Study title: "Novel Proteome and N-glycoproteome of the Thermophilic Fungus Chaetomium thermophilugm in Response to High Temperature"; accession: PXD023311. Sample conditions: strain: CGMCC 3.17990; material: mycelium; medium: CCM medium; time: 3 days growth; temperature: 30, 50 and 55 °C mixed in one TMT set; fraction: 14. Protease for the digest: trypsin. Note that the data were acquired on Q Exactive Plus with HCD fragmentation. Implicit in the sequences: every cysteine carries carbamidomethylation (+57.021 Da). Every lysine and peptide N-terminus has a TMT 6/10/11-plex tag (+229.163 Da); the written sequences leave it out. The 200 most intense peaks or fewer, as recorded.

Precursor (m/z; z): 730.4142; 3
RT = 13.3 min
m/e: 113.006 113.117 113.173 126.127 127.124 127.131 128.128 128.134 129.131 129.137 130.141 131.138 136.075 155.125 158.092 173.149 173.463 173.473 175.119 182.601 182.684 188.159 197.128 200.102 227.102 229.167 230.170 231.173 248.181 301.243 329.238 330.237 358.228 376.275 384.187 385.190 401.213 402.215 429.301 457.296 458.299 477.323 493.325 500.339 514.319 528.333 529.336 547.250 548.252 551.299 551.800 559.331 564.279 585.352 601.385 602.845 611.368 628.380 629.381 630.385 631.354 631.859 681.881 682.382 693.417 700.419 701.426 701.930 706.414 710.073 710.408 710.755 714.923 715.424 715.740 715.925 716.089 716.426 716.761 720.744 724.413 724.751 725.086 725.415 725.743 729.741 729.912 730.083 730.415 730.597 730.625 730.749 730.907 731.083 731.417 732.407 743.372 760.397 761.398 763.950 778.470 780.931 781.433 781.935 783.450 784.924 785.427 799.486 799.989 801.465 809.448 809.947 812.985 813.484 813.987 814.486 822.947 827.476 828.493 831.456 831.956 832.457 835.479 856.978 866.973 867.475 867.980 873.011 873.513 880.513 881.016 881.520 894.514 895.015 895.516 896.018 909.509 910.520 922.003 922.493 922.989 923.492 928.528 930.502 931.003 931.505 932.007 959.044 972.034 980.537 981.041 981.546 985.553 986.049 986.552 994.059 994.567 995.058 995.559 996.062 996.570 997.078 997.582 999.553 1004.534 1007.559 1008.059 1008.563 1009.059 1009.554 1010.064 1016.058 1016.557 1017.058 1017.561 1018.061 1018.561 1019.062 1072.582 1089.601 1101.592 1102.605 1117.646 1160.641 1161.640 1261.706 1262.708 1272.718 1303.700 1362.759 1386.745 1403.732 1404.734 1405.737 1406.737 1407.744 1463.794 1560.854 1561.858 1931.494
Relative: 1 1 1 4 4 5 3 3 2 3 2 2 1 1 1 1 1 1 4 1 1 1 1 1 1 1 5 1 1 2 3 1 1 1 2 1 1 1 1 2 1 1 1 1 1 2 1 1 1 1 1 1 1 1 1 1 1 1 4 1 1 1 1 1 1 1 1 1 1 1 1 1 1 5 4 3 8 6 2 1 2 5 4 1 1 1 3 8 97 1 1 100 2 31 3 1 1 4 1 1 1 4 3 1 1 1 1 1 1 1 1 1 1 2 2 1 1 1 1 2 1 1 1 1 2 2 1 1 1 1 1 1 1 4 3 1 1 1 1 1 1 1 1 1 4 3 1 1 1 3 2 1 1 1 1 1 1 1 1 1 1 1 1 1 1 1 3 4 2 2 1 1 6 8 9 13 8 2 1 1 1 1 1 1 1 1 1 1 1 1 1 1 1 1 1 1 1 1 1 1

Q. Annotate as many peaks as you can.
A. 175.12: y1; 401.21: y3; 564.28: y4; 760.40: y6; 1117.65: y7; 559.33: y7++; 602.85: y8++; 1261.71: y9; 631.35: y9++; 1362.76: y10; 681.88: y10++; 1463.79: y11; 732.41: y11++; 1560.85: y12; 780.93: y12++; 831.46: y13++; 866.97: y14++; 931.00: y15++; 329.24: b1; 457.30: b2; 528.33: b3; 629.38: b4; 827.48: b6; 928.53: b7; 985.55: b8; 1072.58: b9; 715.42: b10++; 763.95: b11++; 813.48: b12++; 895.02: b13++; 1008.06: b15++; 158.09: y1-NH3; 384.19: y3-NH3; 547.25: y4-NH3; 743.37: y6-NH3; 822.95: y13-NH3++; 922.00: y15-H2O++; 922.49: y15-NH3++; 611.37: b4-H2O; 706.41: b10-H2O++; 999.55: b15-NH3++; 301.24: a1; 429.30: a2; 500.34: a3; 601.39: a4; 799.49: a6; 724.41: prec-H2O+++; 730.42: prec+++; 197.13: internal-PV; 200.10: internal-QA; 227.10: internal-PE; 801.47: internal-PTTGSK; 136.08: Imm-Y; 230.17: intact tag; 126.13: reporter ion; 127.12: reporter ion; 127.13: reporter ion; 128.13: reporter ion; 128.13: reporter ion; 129.13: reporter ion; 129.14: reporter ion; 130.14: reporter ion; 131.14: reporter ion; 231.17: intact tag isotope; 385.19: y3-NH3 isotope; 402.22: y3 isotope; 458.30: b2 isotope; 529.34: b3 isotope; 548.25: y4-NH3 isotope; 630.39: b4 isotope; 631.86: y9++ isotope; 682.38: y10++ isotope; 715.93: b10++ isotope; 724.75: prec-H2O+++ isotope; 725.09: prec-H2O+++ 2nd isotope; 725.42: prec-H2O+++ 3rd isotope; 730.75: prec+++ isotope; 731.08: prec+++ 2nd isotope; 731.42: prec+++ 3rd isotope; 761.40: y6 isotope; 781.43: y12++ isotope; 781.94: y12++ 2nd isotope; 813.99: b12++ isotope; 814.49: b12++ 2nd isotope; 831.96: y13++ isotope; 832.46: y13++ 2nd isotope; 867.48: y14++ isotope; 867.98: y14++ 2nd isotope; 895.52: b13++ isotope; 896.02: b13++ 2nd isotope; 922.99: y15-NH3++ isotope; 923.49: y15-NH3++ 2nd isotope; 931.51: y15++ isotope; 932.01: y15++ 2nd isotope; 986.55: b8 isotope; 1008.56: b15++ isotope; 1009.06: b15++ 2nd isotope; 1009.55: b15++ 3rd isotope; 1262.71: y9 isotope; 1561.86: y12 isotope

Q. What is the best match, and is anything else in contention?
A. VQATPTTGSKPVYPER [very strong]

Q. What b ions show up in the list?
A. b1, b2, b3, b4, b6, b7, b8, b9, b10, b11, b12, b13 and b15.

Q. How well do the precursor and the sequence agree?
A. Compared with the calculated m/z (730.4159), the error amounts to -2.3 ppm.